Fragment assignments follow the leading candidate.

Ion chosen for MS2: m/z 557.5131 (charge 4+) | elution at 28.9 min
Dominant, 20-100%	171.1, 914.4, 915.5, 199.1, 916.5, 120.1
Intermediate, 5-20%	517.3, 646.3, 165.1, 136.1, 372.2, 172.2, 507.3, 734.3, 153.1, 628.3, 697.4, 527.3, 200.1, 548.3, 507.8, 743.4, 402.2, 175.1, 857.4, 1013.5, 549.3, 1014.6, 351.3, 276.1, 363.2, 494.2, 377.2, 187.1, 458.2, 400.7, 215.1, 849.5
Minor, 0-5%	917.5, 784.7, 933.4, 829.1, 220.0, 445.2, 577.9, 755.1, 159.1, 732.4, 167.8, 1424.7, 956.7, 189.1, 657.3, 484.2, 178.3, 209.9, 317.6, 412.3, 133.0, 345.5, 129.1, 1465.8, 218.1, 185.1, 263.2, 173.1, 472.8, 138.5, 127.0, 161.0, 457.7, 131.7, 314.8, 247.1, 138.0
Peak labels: imm(F) (120.1), y1+ (185.1), y4-NH3+ (527.3), y16+++ (697.4), y7+ (914.4), b15++ (956.7)
Ranking:
1. HFILDEC[+57.0215]DK[+8.0142]M[+15.9949]LEQLDMR[+10.0083] [uncertain, 40%]
Neutral mass: 2226.023 Da

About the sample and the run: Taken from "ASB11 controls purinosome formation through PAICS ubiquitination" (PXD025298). Derived from Homo sapiens. Recorded for this sample: material: kidney cells; treatment: proteasome inhibitor MG132; dose: 1 mM; time: 16 hours; medium: SILAC DMEM with 10% dialyzed fetal bovine serum; extract: K-ε-GG ubiquitin remnant peptide enrichment; method: SILAC (heavy Arg10/Lys6 vs light), Orbitrap Elite; silac mix: ASB11 overexpression (heavy) vs empty vector (light). enzyme=trypsin. The technique used to fragment the peptides was HCD. The fragment scans are low resolution (about ±0.5 m/z).